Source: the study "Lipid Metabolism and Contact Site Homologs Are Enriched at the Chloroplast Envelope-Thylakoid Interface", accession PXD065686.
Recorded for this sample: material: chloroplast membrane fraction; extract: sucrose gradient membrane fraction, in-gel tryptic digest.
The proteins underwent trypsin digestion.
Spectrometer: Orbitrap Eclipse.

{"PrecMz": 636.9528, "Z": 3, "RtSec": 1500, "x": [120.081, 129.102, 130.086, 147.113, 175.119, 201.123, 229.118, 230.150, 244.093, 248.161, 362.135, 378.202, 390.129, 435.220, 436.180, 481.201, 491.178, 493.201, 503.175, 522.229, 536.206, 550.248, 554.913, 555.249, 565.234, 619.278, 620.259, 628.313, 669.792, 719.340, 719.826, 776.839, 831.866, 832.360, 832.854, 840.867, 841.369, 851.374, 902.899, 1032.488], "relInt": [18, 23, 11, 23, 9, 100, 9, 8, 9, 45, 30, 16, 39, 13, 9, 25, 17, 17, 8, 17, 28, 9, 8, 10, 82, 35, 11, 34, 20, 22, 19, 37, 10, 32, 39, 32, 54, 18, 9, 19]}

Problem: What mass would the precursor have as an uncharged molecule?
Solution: In daltons, 1907.837, from (m/z − 1.00728) × 3.

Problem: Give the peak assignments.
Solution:
147.113,y1 +K
435.220,y4 +NSS
550.248,y5 +D
851.374,y8 +SVD
669.792,y12^2+
776.839,y14^2+ +DV
840.867,y15^2+ +Q
229.118,b2 +DI
129.102,y1-18
130.086,y1-17
831.866,y15-18^2+
832.360,y15-17^2+
201.123,a2
832.854,y15-17^2+ isotope
841.369,y15^2+ isotope

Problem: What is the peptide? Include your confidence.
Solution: DIQDVSERN[Deamidated]SVDDNSSK, 0.95

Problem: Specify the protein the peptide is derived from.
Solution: GDT1 family protein (KIW84_061298, A0A9D4W3E5, Pisum sativum), residues 120 to 136.

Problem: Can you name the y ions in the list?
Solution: y1, y4, y5, y8, y12, y14 and y15.

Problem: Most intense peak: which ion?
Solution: The ion at m/z 201.123 is a2, corresponding to the first 2 residues (DI), charge 1+, minus CO.